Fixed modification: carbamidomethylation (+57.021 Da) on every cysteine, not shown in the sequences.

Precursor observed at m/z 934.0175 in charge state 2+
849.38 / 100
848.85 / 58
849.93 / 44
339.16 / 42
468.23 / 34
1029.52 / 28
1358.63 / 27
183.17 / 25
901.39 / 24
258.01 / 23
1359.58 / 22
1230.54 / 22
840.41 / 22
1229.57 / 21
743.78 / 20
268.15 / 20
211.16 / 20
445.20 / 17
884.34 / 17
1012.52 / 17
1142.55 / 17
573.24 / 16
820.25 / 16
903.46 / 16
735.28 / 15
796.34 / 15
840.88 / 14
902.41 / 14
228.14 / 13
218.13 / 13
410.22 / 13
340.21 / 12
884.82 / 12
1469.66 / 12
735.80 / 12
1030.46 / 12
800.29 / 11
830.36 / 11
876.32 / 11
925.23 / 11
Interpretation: VAPLQESIQAQEKNLAK (almost certain)
Modified residues: none
Error: -0.3 ppm
Backbone bonds with an ion: 12 of 16
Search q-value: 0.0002
Taxon: Homo sapiens
Residues the ladder does not order: V1-A2, Q11-E12, N14-L15, A16-K17
Fragment assignments:
849.38 / 100 y15²⁺
848.85 / 58 unassigned
849.93 / 44 unassigned
339.16 / 42 unassigned
468.23 / 34 unassigned
1029.52 / 28 y9
1358.63 / 27 y12
183.17 / 25 unassigned
901.39 / 24 y8
258.01 / 23 unassigned
1359.58 / 22 y12 isotope
1230.54 / 22 unassigned
840.41 / 22 unassigned
1229.57 / 21 y11
743.78 / 20 y13²⁺
268.15 / 20 b3
211.16 / 20 unassigned
445.20 / 17 y4
884.34 / 17 y16²⁺ or y8-NH3
1012.52 / 17 y9-NH3
1142.55 / 17 y10
573.24 / 16 y5
820.25 / 16 unassigned
903.46 / 16 unassigned
735.28 / 15 unassigned
796.34 / 15 unassigned
840.88 / 14 unassigned
902.41 / 14 y8 isotope
228.14 / 13 unassigned
218.13 / 13 y2
410.22 / 13 unassigned
340.21 / 12 unassigned
884.82 / 12 unassigned
1469.66 / 12 y13-NH3
735.80 / 12 unassigned
1030.46 / 12 y9 isotope
800.29 / 11 y14²⁺
830.36 / 11 y7
876.32 / 11 unassigned
925.23 / 11 p-H2O²⁺

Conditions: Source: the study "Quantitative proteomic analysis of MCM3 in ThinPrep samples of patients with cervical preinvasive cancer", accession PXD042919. The sample was sourced from Homo sapiens. Recorded for this sample: material: cervical cytology cells (ThinPrep liquid-based sample); method: Orbitrap Fusion Lumos, DDA. Digestion was done with trypsin. Fragments were measured at unit resolution, so match them within 0.5 m/z.